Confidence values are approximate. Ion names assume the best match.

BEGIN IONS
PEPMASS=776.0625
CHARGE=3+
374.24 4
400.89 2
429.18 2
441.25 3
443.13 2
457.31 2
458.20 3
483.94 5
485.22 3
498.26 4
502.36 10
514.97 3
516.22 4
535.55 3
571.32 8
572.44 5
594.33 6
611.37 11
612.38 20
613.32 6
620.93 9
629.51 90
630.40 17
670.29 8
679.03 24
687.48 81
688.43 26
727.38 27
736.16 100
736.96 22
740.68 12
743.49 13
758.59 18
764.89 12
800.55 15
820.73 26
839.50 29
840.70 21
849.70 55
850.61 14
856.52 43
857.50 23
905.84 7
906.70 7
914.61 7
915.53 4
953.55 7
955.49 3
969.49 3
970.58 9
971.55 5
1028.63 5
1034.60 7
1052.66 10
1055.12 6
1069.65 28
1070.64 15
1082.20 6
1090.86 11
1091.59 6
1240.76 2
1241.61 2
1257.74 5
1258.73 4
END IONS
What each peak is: 502.36 [y4], 630.40 [y5], 687.48 [y6], 800.55 [y7], 914.61 [y8], 1028.63 [y9], 514.97 [y9^2], 1257.74 [y11], 629.51 [y11^2], 679.03 [y12^2], 736.16 [y13^2], 849.70 [y15^2], 516.22 [b5], 743.49 [b7], 856.52 [b8], 970.58 [b9], 1069.65 [b10], 535.55 [b10^2], 820.73 [b15^2], 1090.86 [b20^2], 498.26 [b5-H2O], 611.37 [b6-H2O], 839.50 [b8-NH3], 953.55 [b9-NH3], 1052.66 [b10-NH3], 612.38 [b6-NH3 or y5-H2O], 688.43 [y6 13C], 857.50 [b8 13C], 915.53 [y8 13C], 971.55 [b9 13C], 1070.64 [b10 13C], 1258.73 [y11 13C]
Match: SLNSNININVNN(deam)NNIGQQQVK (50%) / SLNSNININVN(deam)NNNIGQQQVK (30%) / SLNSNININVNNNN(deam)IGQQQVK (10%) / SLNSNININVNNN(deam)NIGQQQVK (5%)
Localization is not certain.
Observed mass: 2325.166 Da

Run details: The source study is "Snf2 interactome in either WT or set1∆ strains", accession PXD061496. The material is from Saccharomyces cerevisiae. Conditions of this sample: material: Snf2-GFP affinity purification; extract: GFP nanobody pull-down, in-gel trypsin digest. Proteolysis was carried out with trypsin. The mass spectrometer used for acquisition was Orbitrap Fusion. MS2 resolution: low (0.5 m/z tolerance).